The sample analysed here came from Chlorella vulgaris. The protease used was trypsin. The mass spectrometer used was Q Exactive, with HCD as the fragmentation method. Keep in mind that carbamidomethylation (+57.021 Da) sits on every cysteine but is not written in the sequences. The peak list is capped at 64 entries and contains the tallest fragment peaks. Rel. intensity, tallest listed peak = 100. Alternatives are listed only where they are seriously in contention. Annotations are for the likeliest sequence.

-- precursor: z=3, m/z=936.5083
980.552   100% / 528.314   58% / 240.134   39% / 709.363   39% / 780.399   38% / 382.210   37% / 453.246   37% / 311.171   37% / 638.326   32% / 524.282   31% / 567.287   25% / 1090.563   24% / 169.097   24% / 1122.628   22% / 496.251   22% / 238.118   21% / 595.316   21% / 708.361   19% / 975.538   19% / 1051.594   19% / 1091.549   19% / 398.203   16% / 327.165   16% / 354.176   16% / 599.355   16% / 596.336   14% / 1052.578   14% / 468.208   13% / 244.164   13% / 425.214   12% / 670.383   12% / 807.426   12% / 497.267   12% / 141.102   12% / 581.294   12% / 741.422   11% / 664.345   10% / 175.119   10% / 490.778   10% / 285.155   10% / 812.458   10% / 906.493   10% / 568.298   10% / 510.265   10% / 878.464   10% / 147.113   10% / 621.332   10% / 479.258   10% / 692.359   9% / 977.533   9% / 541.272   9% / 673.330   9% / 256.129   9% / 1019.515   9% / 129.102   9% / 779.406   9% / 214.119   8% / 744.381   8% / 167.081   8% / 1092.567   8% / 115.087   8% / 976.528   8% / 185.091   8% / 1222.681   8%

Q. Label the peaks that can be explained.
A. {"y1-H2O": 129.102, "internal AP-CO": 141.102, "y1": 147.113, "internal PS-H2O": 167.081, "internal AP": 169.097, "internal PS": 185.091, "internal AAA": 214.119, "internal APS-H2O": 238.118, "internal APA": 240.134, "internal APS": 256.129, "internal AAAA": 285.155, "internal APAA": 311.171, "internal AAPS": 327.165, "b5": 354.176, "internal PAAAA": 382.210, "internal PSAAA": 398.203, "b6": 425.214, "internal PAAAAA": 453.246, "y12++": 490.778, "b7": 496.251, "y6": 528.314, "b8": 567.287, "y7": 599.355, "b9": 638.326, "y8": 670.383, "b10": 709.363, "y9": 741.422, "b11": 780.399, "y10": 812.458, "y12": 980.552, "b14": 1019.515, "y13": 1051.594, "b15": 1090.563, "y14": 1122.628}

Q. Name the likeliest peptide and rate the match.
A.
  GGAPAAAAAAAPAAAPSAAAVVAAPAAAAAPAAAAK, probability 99%

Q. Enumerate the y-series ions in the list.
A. y1, y6, y7, y8, y9, y10, y12, y13 and y14.

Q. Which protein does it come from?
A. Dihydrolipoamide acetyltransferase component of pyruvate dehydrogenase complex (D9Q98_007147, A0A9D4TJK7), residues 226 to 261.

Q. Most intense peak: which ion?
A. m/z 980.552 is labelled y12, which refers to the last 12 residues (PAAAAAPAAAAK), charge 1+.